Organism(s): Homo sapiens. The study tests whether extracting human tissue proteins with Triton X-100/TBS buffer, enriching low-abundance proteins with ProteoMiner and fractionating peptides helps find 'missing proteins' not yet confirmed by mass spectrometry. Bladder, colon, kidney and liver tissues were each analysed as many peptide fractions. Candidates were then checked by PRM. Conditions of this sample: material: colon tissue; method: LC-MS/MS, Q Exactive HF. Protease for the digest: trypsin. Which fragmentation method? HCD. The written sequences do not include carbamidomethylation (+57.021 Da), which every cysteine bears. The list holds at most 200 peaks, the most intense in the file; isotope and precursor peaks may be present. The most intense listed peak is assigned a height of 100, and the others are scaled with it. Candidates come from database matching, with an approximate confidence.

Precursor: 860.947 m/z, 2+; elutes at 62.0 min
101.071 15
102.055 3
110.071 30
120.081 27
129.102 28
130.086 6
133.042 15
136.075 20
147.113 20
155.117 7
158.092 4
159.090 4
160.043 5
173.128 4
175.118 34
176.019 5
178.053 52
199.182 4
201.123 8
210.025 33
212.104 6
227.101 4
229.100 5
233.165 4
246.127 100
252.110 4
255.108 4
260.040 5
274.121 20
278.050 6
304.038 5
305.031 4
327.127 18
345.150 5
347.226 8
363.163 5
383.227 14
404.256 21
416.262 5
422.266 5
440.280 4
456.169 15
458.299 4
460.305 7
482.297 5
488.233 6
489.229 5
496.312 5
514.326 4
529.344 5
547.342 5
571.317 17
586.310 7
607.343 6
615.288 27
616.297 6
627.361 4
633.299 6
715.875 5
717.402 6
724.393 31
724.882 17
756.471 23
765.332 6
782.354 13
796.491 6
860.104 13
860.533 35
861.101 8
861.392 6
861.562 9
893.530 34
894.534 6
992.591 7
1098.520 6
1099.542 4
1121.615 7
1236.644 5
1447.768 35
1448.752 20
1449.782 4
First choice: CLPNDEVHNLIQLR - 0.99
Mods: only the fixed ones
Theoretical neutral mass: 1719.8726 Da
Bonds covered: 7 of 13
Protein match: Phospholipase D1 (PLD1, Q13393)
Protein positions: 1004-1017
Protein's organism: Homo sapiens
Peak labels: y1 = 175.118; y3 = 416.262; y4 = 529.344; y6 = 756.471; y7 = 893.530; y8 = 992.591; y12 = 1447.768; b2 = 274.121; y1-NH3 = 158.092; y12-NH3++ = 715.875; a1 = 133.042; a2 = 246.127; internal PND = 327.127; internal PNDE = 456.169; imm. Q = 101.071; imm. E = 102.055; imm. H = 110.071; y7 M+1 = 894.534